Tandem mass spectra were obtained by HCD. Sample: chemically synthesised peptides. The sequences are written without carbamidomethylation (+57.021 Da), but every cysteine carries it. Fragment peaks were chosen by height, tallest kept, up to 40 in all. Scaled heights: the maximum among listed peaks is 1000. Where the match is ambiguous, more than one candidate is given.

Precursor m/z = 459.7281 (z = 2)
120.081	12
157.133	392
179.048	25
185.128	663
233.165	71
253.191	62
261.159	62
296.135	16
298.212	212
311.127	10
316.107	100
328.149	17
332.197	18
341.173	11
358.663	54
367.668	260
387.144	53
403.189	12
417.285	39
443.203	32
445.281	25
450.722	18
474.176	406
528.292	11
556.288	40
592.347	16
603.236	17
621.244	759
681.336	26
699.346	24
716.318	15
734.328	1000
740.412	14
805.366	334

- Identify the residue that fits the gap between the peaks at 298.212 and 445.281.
  The two peaks differ by 147.069; this matches phenylalanine (F), residue mass 147.068.

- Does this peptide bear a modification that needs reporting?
  No modifications to list.

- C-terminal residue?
  C, that is, cysteine.

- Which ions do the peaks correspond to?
  imm F = 120.081, a2+ = 157.133, y1+ = 179.048, b2+ = 185.128, int. LF-CO = 233.165, int. LF = 261.159, int. SAH = 296.135, b3+ = 298.212, y5++ = 311.127, y2+ = 316.107, int. ALF = 332.197, y6-H2O++ = 358.663, y6++ = 367.668, y3+ = 387.144, y7++ = 403.189, a4+ = 417.285, int. FSAH = 443.203, b4+ = 445.281, prec-H2O++ = 450.722, y4+ = 474.176, y5-H2O+ = 603.236, y5+ = 621.244, y6-H2O+ = 716.318, y6+ = 734.328, b7+ = 740.412, y7+ = 805.366

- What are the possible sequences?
  LALFSAHC (prob. 0.99)